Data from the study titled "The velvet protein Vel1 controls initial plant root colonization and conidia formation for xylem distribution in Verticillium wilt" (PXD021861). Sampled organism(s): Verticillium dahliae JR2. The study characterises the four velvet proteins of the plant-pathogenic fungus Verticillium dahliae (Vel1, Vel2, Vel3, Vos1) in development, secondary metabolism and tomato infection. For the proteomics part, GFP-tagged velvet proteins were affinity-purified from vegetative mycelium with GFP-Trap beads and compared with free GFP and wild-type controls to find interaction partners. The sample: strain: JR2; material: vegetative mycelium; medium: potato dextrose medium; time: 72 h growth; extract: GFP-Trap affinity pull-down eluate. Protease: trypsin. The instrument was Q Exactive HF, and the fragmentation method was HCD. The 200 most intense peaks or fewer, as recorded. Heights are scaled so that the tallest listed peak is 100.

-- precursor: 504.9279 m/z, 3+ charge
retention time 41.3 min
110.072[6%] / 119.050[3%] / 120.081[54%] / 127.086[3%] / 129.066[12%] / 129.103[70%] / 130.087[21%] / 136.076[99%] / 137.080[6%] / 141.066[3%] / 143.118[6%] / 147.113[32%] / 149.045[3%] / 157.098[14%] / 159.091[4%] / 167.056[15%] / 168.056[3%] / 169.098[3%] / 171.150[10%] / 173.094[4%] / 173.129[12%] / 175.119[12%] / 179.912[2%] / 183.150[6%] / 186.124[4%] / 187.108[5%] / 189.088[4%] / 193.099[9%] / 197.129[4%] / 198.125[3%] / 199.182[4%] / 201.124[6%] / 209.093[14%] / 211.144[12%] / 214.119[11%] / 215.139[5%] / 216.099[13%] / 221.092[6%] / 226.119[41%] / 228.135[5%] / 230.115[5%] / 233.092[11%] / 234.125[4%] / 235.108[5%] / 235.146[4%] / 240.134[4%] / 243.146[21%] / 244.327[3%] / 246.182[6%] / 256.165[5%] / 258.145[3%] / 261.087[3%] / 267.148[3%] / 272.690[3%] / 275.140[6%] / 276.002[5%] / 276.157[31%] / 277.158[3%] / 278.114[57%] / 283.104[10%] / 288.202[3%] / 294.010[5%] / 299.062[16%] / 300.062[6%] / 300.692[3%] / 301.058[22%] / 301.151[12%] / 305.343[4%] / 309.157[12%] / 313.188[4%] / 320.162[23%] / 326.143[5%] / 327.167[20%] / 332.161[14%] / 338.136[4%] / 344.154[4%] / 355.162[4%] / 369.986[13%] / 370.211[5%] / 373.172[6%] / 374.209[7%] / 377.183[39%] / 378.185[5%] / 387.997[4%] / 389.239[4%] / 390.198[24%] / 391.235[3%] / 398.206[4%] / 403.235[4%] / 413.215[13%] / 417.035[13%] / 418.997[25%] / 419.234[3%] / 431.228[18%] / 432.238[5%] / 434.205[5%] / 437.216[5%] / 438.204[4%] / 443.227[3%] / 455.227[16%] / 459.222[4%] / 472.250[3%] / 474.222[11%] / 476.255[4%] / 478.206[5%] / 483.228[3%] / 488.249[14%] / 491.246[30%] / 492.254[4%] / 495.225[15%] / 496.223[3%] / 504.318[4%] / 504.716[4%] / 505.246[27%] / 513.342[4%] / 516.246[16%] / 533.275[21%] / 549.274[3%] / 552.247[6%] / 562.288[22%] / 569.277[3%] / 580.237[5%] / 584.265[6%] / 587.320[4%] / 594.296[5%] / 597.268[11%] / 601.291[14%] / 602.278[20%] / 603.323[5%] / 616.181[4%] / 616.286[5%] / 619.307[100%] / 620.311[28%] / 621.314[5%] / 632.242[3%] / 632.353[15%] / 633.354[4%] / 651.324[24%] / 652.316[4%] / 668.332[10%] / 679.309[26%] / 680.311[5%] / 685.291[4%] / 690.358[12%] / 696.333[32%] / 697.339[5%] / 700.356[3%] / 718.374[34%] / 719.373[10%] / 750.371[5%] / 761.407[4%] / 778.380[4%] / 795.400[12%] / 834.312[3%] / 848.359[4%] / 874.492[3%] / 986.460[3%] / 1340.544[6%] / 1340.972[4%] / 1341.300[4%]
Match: YNVVGYVVGATNKE
ID confidence: 0.99
Theoretical neutral mass: 1511.7620 Da
Protein: Cytochrome b5 heme-binding domain-containing protein (BJF96_g7278, A0A2J8CLS5)
Residues the ladder does not order: Y1-N2, K13-E14
Marked peaks: int(GA) at 129.066, int(VG-28) at 129.103, imm. Y at 136.076, imm. Y M+1 at 137.080, int(VG) at 157.098, int(AT) at 173.094, int(NV-28) at 186.124, int(GY-28) at 193.099, int(NV) at 214.119, int(TN) at 216.099, int(GY) at 221.092, int(VGA) at 228.135, int(GAT) at 230.115, int(NK) at 243.146, int(VVG) at 256.165, y2-18 at 258.145, b2-17 at 261.087, y2 at 276.157, y2 M+1 at 277.158, b2 at 278.114, y6-18^2+ at 301.151, int(NVV) at 313.188, int(VGY) at 320.162, int(GATN) at 344.154, int(NVVG) at 370.211, y3-17 at 373.172, b3 at 377.183, b3 M+1 at 378.185, y3 at 390.198, b4-17 at 459.222, y4-17 at 474.222, b4 at 476.255, y4 at 491.246, y4 M+1 at 492.254, b5-17 at 516.246, b5 at 533.275, y5 at 562.288, y6-18 at 601.291, y6-17 at 602.278, y6 at 619.307, y6 M+1 at 620.311, y6 M+2 at 621.314, b6-17 at 679.309, b6-17 M+1 at 680.311, b6 at 696.333, b6 M+1 at 697.339, y7-18 at 700.356, y7 at 718.374, y7 M+1 at 719.373, b7-17 at 778.380, b7 at 795.400